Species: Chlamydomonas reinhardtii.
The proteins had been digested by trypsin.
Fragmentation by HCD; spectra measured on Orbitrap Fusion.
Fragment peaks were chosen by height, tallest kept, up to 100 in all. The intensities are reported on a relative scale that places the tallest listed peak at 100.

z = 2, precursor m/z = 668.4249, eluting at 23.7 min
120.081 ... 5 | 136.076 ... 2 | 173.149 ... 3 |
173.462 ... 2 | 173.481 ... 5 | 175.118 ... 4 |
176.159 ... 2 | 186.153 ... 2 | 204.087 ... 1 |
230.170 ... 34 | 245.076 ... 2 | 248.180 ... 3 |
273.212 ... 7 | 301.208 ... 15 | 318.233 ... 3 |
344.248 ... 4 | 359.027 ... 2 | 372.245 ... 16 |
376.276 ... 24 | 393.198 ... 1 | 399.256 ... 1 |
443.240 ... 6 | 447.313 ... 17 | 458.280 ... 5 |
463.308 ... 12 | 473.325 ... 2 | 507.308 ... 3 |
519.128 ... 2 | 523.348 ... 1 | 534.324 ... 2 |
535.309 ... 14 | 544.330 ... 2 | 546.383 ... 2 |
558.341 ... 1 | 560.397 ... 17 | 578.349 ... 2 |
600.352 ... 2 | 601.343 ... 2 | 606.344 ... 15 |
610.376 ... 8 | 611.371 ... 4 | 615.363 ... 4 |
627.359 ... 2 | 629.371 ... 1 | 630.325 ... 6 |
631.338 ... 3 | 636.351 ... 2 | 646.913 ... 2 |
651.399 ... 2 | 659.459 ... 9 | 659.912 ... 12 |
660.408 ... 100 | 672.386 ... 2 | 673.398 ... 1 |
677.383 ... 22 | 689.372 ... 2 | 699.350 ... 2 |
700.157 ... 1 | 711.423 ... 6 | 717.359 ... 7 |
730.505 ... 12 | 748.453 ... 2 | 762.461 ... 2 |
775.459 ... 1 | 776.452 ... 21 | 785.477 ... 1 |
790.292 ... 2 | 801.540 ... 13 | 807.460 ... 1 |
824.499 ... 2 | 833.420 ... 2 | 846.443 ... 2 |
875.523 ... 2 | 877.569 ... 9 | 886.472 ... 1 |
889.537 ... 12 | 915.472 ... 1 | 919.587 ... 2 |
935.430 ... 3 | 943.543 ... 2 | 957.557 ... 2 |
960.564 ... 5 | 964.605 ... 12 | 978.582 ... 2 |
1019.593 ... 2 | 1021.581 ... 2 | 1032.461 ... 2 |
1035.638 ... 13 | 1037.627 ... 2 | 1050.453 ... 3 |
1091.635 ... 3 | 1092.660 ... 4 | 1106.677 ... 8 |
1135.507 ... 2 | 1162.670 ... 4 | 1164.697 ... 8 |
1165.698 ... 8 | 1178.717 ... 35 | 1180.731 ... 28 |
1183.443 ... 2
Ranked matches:
* (+229.16)-AAYAAVLAK(+229.16), 99%
Chemical formula: C57[13C]8H108N12[15N]2O15
Theoretical neutral mass: 1334.8328 Da
Precursor error: +1.9 ppm
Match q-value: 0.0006
Protein match: SAP domain-containing protein (CHLRE_15g635650v5, A0A0M5MUP5)
Protein positions: 950-958
Protein's organism: Chlamydomonas reinhardtii
Precursor neutral mass: 1334.835 Da
Stretches of unproven order: none
Peak identities:
| m/z | ion |
|---|---|
| 376.276 | y1 |
| 447.313 | y2 |
| 560.397 | y3 |
| 730.505 | y5 |
| 801.540 | y6 |
| 964.605 | y7 |
| 1035.638 | y8 |
| 301.208 | b1 |
| 372.245 | b2 |
| 535.309 | b3 |
| 606.344 | b4 |
| 677.383 | b5 |
| 776.452 | b6 |
| 889.537 | b7 |
| 273.212 | a1 |
| 344.248 | a2 |
| 507.308 | a3 |
| 578.349 | a4 |
| 748.453 | a6 |
| 659.912 | p-NH3++ |
| 136.076 | imm. Y |
| 230.170 | whole tag |